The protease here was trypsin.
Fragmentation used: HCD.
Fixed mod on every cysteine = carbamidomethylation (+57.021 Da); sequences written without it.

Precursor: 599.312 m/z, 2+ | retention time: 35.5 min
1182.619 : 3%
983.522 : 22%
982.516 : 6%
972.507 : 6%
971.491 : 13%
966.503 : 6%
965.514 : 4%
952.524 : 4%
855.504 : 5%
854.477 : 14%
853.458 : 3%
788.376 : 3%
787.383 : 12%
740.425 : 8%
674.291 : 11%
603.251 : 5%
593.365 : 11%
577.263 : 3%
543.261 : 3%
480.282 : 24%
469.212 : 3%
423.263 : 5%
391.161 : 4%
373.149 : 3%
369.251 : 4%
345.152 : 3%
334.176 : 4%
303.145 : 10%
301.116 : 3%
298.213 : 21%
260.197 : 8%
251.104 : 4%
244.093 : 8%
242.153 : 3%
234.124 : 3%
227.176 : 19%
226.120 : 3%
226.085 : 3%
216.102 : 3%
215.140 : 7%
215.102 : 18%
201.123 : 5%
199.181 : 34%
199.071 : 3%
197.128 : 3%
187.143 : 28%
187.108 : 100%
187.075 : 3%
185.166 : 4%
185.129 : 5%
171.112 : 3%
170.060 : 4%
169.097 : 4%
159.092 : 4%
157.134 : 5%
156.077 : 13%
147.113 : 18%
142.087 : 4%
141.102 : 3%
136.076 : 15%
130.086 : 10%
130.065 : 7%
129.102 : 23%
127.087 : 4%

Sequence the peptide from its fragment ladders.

Charge 2+ and m/z 599.312 put the neutral mass of the precursor at 1196.609 Da.

From a start of water plus a proton (19.018), the y ions read from the C-terminal end:
y1 147.113: +128.095 = K
y2 260.197: +113.084 = L/I
y3 423.263: +163.066 = Y
y4 480.282: +57.019 = G
y5 593.365: +113.083 = L/I
y6 740.425: +147.060 = F
y7 854.477: +114.052 = N
y8 983.522: +129.045 = E
Subtract the last y ion from the whole peptide (MH+): 214.09 = a gap that could be D + V

That gives [214.09]ENFLGYLK; these steps do not settle the rest. Any L could be I.

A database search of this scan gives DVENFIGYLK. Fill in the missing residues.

Gap 214.09 -> DV (214.095)
The whole peptide comes to 1196.608 Da, against 1196.609 measured.

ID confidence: almost certain, 99%
Interpreted peaks: 187.108 is a2, 480.282 is y4, 129.102 is y1-H2O, 983.522 is y8, 215.102 is b2, 147.113 is y1, 136.076 is Y immonium, 854.477 is y7, 593.365 is y5, 130.086 is y1-NH3, 260.197 is y2, 740.425 is y6, 244.093 is EN internal, 966.503 is y8-NH3, 423.263 is y3, 965.514 is y8-H2O, 391.161 is ENF internal, 334.176 is IGY internal, 171.112 is IG internal, 373.149 is ENF-H2O internal